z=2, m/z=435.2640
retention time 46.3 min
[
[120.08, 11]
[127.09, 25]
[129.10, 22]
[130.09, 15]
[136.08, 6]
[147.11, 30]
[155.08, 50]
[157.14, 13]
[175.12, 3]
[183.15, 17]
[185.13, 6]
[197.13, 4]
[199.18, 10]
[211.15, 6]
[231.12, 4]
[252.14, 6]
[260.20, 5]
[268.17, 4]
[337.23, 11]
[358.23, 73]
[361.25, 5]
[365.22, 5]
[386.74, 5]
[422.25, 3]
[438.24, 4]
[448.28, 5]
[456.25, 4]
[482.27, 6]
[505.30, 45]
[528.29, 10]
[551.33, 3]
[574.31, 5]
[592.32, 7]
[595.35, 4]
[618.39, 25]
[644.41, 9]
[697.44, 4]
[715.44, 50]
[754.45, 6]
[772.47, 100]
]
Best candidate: PGPLGSTIK
Confidence in the match: 99%
Next best: none
Elemental formula: C39H68N10O12
Error: +13.4 ppm
Share of listed intensity explained: 84%
Observed mass: 868.513 Da
Peptide ends: one end was not made by the enzyme
Identified fragments: 147.11 is y1, 260.20 is y2, 361.25 is y3, 448.28 is y4, 505.30 is y5, 618.39 is y6, 715.44 is y7, 358.23 is y7(2+), 772.47 is y8, 386.74 is y8(2+), 155.08 is b2, 252.14 is b3, 365.22 is b4, 422.25 is b5, 129.10 is y1-H2O, 130.09 is y1-NH3, 697.44 is y7-H2O, 754.45 is y8-H2O, 592.32 is b7-H2O, 127.09 is a2, 337.23 is a4, 183.15 is int. PL-CO, 211.15 is int. PL, 268.17 is int. GPL, 456.25 is int. PLGST

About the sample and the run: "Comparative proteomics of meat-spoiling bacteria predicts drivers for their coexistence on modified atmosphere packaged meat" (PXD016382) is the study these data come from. Recorded for this sample: material: bacterial cells; medium: meat simulation medium; time: exponential growth phase. Digestion protease: trypsin. Acquisition: HCD on Q Exactive HF-X.